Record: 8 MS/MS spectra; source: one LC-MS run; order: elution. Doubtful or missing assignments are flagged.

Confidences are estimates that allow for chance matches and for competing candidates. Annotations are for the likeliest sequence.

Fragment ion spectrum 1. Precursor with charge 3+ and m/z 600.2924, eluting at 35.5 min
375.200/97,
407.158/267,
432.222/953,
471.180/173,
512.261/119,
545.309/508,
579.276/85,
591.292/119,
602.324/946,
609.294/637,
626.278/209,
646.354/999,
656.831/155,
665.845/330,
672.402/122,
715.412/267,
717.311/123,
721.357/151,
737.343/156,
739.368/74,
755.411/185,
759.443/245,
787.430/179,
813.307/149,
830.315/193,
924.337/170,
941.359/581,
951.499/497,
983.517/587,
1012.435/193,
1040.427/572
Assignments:
| m/z | ion |
|---|---|
| 375.200 | y3 |
| 432.222 | y4 |
| 545.309 | y5 |
| 646.354 | y6 |
| 759.443 | y7 |
| 407.158 | b3 |
| 813.307 | b7 |
| 941.359 | b8 |
| 1040.427 | b9 |
| 924.337 | b8-NH3 |
| 1012.435 | a9 |
Best match: NYELPDGQVITIGAER with an aluminium ion in place of three protons (+23.958 Da) (unlocalised), probability 90%

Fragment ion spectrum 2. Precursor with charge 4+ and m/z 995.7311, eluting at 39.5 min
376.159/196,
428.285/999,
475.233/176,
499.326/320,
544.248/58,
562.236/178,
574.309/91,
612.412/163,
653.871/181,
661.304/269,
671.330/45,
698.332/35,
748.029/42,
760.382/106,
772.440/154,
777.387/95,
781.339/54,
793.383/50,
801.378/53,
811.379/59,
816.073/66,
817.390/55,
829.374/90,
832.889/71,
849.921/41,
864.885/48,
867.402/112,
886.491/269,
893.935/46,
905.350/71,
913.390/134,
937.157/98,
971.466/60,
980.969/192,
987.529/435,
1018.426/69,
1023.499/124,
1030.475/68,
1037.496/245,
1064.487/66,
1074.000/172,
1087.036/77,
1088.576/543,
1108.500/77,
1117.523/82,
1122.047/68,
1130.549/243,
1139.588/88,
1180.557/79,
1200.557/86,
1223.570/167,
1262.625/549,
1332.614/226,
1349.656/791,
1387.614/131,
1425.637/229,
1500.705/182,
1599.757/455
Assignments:
| m/z | ion |
|---|---|
| 428.285 | y4 |
| 499.326 | y5 |
| 612.412 | y6 |
| 772.440 | y7 |
| 886.491 | y8 |
| 987.529 | y9 |
| 1088.576 | y10 |
| 1262.625 | y11 |
| 1349.656 | y12 |
| 811.379 | y15++ |
| 562.236 | b5 |
| 661.304 | b6 |
| 760.382 | b7 |
| 817.390 | b8 |
| 1425.637 | b13 |
| 1074.000 | b19++ |
| 1130.549 | b20++ |
| 1223.570 | b22++ |
| 816.073 | b22+++ |
| 1332.614 | y12-NH3 |
| 574.309 | internal PMFVV |
Best match: DAPMFVVGVNEHEYKSDLDIVSNASC(+71.04)TTNC(+57.02)LAPLAK, probability 90%
Error: +3.8 ppm | Residues the ladder does not order: D1-F5, V9-E13, Y14-D19, N23-A24, P33-K36

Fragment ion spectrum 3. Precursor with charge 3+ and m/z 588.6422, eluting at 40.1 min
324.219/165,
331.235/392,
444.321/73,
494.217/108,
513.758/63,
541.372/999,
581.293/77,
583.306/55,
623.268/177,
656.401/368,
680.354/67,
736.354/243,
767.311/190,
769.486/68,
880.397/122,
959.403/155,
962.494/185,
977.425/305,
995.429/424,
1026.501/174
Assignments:
| m/z | ion |
|---|---|
| 331.235 | y3 |
| 444.321 | y4 |
| 541.372 | y5 |
| 656.401 | y6 |
| 769.486 | y7 |
| 494.217 | b4 |
| 623.268 | b5 |
| 736.354 | b6 |
| 880.397 | b8 |
| 995.429 | b9 |
| 977.425 | b9-H2O |
Best match: EVLQELSGDLDPIIAK with an aluminium ion in place of three protons (+23.958 Da); the site is not settled, probability 90%

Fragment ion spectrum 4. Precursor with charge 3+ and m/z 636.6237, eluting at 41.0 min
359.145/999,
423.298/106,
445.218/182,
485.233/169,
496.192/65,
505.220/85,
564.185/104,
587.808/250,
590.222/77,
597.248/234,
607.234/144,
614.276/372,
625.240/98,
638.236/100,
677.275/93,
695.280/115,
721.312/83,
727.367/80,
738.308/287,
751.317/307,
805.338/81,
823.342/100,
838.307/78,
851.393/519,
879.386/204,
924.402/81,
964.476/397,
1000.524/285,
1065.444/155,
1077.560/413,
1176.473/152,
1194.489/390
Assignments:
| m/z | ion |
|---|---|
| 485.233 | b4 |
| 638.236 | b5 |
| 751.317 | b6 |
| 879.386 | b7 |
| 1065.444 | b9 |
| 1194.489 | b10 |
| 1176.473 | b10-H2O |
Best match: DLQQEIQEGEIEIPEN with an aluminium ion in place of three protons (+23.958 Da) (unlocalised), probability 40% / anything else, probability 60%

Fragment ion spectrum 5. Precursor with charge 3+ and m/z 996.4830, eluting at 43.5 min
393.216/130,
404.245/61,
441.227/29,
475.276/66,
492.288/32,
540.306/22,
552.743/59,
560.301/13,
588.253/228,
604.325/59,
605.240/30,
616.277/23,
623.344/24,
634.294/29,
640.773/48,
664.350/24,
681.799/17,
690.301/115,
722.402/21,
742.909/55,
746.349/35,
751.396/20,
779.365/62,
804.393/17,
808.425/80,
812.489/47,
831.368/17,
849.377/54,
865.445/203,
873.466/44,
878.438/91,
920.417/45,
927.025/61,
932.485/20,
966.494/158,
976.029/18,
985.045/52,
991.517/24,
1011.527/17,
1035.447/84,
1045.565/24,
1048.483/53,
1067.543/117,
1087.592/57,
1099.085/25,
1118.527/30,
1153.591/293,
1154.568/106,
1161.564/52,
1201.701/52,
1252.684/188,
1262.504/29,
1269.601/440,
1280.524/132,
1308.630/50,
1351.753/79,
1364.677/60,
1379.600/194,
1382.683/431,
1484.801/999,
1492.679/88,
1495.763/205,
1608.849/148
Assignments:
| m/z | ion |
|---|---|
| 404.245 | y4 |
| 604.325 | y6 |
| 751.396 | y7 |
| 808.425 | y8 |
| 865.445 | y9 |
| 966.494 | y10 |
| 1067.543 | y11 |
| 1154.568 | y12 |
| 1269.601 | y13 |
| 1382.683 | y14 |
| 1495.763 | y15 |
| 1608.849 | y16 |
| 634.294 | b6 |
| 849.377 | b8 |
| 920.417 | b9 |
| 1035.447 | b10 |
| 1280.524 | b12 |
| 1379.600 | b13 |
| 1492.679 | b14 |
| 1364.677 | y14-H2O |
| 616.277 | b6-H2O |
| 831.368 | b8-H2O |
| 1262.504 | b12-H2O |
Best match: NM(+15.99)ITGTSQADC(+71.04)AVLIIDSTTGGFEAGISK, probability 75% / anything else, probability 25%

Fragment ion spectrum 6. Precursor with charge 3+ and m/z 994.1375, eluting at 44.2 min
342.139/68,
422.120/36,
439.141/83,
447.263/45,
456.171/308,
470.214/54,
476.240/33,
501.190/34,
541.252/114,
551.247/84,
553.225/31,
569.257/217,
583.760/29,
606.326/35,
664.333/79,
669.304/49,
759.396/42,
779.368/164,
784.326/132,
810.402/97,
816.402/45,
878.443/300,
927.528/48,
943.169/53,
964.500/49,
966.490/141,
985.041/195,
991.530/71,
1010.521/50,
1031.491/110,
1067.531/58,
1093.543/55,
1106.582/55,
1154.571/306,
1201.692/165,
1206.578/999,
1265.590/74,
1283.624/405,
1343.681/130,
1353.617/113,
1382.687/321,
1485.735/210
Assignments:
| m/z | ion |
|---|---|
| 447.263 | y3 |
| 810.402 | y6 |
| 966.490 | y8 |
| 1067.531 | y9 |
| 1154.571 | y10 |
| 1283.624 | y11 |
| 1382.687 | y12 |
| 1206.578 | y22++ |
| 456.171 | b4 |
| 569.257 | b5 |
| 1265.590 | y11-H2O |
| 439.141 | b4-NH3 |
| 551.247 | b5-H2O |
Best match: NPEDIPWGEAGADFVVESTGVFTDK(+57.02)DK, probability 25% / NPEDIPWGEAGADFVVESTGVFTDKD(+57.02)K, probability 5% / anything else, probability 70%
The fragments leave the site open.

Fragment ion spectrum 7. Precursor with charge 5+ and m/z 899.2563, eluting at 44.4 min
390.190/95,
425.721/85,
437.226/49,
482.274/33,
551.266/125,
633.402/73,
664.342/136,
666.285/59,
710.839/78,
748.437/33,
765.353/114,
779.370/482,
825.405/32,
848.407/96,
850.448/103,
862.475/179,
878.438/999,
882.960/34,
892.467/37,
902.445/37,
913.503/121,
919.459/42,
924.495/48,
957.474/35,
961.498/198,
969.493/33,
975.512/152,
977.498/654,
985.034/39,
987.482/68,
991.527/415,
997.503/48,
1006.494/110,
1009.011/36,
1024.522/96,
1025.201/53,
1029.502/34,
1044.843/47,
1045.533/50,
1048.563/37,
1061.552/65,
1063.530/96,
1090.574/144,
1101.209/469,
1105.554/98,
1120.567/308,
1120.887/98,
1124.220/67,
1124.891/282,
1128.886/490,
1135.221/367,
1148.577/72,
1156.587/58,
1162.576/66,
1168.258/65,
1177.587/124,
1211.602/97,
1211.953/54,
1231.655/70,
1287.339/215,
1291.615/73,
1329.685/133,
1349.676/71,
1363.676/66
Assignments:
| m/z | ion |
|---|---|
| 633.402 | y5 |
| 748.437 | y6 |
| 862.475 | y7 |
| 977.498 | y8 |
| 1090.574 | y9 |
| 1363.676 | y12 |
| 1124.891 | y30+++ |
| 551.266 | b5 |
| 664.342 | b6 |
| 779.370 | b7 |
| 390.190 | b7++ |
| 878.438 | b8 |
| 991.527 | b9 |
| 1120.567 | b10 |
| 1177.587 | b11 |
| 1291.615 | b12 |
| 710.839 | b13++ |
| 848.407 | b15++ |
| 997.503 | b18++ |
| 1101.209 | b30+++ |
| 913.503 | y8-CH4SO |
| 850.448 | a8 |
Best match: LGEHNIDVLEGNEQFINAAKIITHPNFNGN(+0.98)TLDNDIM(+15.99)LIK, probability 40% / LGEHNIDVLEGNEQFINAAKIITHPNFN(+0.98)GNTLDNDIM(+15.99)LIK, probability 20% / LGEHNIDVLEGNEQFIN(+0.98)AAKIITHPNFNGNTLDNDIM(+15.99)LIK, probability 15% / LGEHNIDVLEGNEQFINAAKIITHPN(+0.98)FNGNTLDNDIM(+15.99)LIK, probability 5% / anything else, probability 20%
The fragments leave the site open.

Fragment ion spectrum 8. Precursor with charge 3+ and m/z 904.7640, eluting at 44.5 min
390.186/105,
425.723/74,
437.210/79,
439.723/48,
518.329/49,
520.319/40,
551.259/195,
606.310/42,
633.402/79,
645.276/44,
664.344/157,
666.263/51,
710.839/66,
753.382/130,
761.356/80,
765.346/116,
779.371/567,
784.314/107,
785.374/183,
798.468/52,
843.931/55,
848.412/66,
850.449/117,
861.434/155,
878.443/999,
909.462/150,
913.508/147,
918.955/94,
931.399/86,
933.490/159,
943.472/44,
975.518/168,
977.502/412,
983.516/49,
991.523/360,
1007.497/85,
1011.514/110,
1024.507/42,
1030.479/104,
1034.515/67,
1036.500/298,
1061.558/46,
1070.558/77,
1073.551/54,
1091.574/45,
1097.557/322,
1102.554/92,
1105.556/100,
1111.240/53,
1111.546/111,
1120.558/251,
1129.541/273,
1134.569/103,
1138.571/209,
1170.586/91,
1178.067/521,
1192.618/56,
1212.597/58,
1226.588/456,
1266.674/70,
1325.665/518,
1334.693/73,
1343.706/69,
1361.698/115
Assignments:
| m/z | ion |
|---|---|
| 606.310 | y5 |
| 753.382 | y6 |
| 909.462 | y8 |
| 1097.557 | y10 |
| 1226.588 | y11 |
| 1325.665 | y12 |
| 843.931 | y15++ |
| 943.472 | y18++ |
| 1036.500 | y20++ |
| 1129.541 | y21++ |
| 1178.067 | y22++ |
| 437.210 | b4-H2O |
Best match: EDIPWGEAGADFVVESTGVFTDKDK, probability 90%
Error: +3.7 ppm | Cleavage: one end was not made by the enzyme | Residues the ladder does not order: E1-I3, G6-E7, A8-A10, D11-V13, S16-T17, G18-V19, T21-K25

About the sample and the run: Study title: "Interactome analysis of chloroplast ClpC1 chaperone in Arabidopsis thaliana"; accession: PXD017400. The sample material stems from Arabidopsis thaliana. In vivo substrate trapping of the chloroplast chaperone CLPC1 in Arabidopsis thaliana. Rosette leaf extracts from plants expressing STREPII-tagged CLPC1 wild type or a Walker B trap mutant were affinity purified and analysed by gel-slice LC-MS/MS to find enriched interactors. Cleavage enzyme: trypsin. The instrument used was Q Exactive.